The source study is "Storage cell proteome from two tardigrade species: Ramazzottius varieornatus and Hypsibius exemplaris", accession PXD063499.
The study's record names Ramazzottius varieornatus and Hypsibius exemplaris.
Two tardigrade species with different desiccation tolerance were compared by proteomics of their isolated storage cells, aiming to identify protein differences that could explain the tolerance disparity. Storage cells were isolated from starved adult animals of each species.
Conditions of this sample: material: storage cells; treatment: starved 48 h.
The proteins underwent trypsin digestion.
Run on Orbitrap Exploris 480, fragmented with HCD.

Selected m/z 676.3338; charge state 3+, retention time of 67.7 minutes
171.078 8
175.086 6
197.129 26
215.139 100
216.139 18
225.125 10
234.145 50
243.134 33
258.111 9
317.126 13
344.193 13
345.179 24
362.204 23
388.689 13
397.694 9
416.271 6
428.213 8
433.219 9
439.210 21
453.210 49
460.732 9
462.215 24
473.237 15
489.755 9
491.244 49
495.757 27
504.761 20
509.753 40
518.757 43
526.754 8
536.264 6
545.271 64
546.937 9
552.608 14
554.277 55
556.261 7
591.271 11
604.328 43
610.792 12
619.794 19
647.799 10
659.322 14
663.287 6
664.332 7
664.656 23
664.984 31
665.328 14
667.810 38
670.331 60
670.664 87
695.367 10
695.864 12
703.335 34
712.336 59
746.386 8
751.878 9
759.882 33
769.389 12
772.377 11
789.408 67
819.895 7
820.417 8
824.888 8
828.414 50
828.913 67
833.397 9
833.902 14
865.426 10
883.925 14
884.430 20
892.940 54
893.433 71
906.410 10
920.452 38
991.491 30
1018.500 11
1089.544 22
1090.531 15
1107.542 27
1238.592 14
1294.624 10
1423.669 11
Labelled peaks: 234.145 [y2] | 362.204 [y3] | 491.244 [y4] | 604.328 [y5] | 789.408 [y7] | 920.452 [y8] | 460.732 [y8++] | 991.491 [y9] | 695.367 [y12++] | 759.882 [y13++] | 828.414 [y14++] | 552.608 [y14+++] | 892.940 [y15++] | 243.134 [b2] | 397.694 [b6++] | 462.215 [b7++] | 518.757 [b8++] | 1107.542 [b9] | 554.277 [b9++] | 1238.592 [b10] | 619.794 [b10++] | 1423.669 [b12] | 712.336 [b12++] | 833.397 [b14++] | 344.193 [y3-H2O] | 345.179 [y3-NH3] | 473.237 [y4-H2O] | 772.377 [y7-NH3] | 819.895 [y14-NH3++] | 883.925 [y15-H2O++] | 884.430 [y15-NH3++] | 225.125 [b2-H2O] | 388.689 [b6-H2O++] | 906.410 [b7-NH3] | 453.210 [b7-H2O++] | 1018.500 [b8-H2O] | 509.753 [b8-H2O++] | 1089.544 [b9-H2O] | 1090.531 [b9-NH3] | 545.271 [b9-H2O++] | 610.792 [b10-H2O++] | 667.810 [b11-H2O++] | 703.335 [b12-H2O++] | 824.888 [b14-NH3++] | 215.139 [a2] | 670.331 [parent-H2O+++] | 670.664 [parent-NH3+++] | 258.111 [int(EQ)] | 317.126 [int(AMN)] | 428.213 [int(NALE)] | 695.864 [y12++ isotope] | 828.913 [y14++ isotope] | 833.902 [b14++ isotope]
Putative peptide: ELEHERELAMNALEQSK - 99%
Chemical formula: C84H139N25O31S
Cleavages seen: 13 of 16
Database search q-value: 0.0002
Neutral mass: 2025.980 Da